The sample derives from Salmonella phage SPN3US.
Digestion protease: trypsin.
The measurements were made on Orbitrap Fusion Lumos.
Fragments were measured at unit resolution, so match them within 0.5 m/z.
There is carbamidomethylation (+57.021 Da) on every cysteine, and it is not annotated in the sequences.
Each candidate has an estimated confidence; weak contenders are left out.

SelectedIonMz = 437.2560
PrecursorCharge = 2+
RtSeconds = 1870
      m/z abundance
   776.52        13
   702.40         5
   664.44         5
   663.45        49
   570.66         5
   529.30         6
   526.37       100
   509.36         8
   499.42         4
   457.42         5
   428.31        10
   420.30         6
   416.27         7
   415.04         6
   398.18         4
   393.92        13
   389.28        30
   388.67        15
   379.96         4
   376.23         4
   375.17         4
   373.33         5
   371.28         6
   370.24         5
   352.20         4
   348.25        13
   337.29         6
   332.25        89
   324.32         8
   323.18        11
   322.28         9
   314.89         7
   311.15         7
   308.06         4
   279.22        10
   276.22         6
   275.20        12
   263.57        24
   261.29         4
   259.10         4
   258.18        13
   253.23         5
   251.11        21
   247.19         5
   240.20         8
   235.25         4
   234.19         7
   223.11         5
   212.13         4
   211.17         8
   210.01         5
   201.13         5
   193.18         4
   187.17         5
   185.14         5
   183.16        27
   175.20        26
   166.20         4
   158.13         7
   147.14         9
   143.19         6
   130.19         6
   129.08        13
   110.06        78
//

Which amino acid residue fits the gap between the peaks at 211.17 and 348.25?
That is a gap of 137.08, so it matches histidine (H) (residue mass 137.06).

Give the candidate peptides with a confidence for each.
PLHHLTR
Probability: 99%

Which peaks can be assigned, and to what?
- immonium H, 110.06
- y1-NH3, 158.13
- y1, 175.20
- a2, 183.16
- b2-H2O, 193.18
- b2, 211.17
- y2-H2O, 258.18
- y2, 276.22
- y5++, 332.25
- b3, 348.25
- y3-H2O, 371.28
- y3, 389.28
- precursor-H2O++, 428.31
- y4-NH3, 509.36
- y4, 526.37
- y5, 663.45
- y5 iso1, 664.44
- y6, 776.52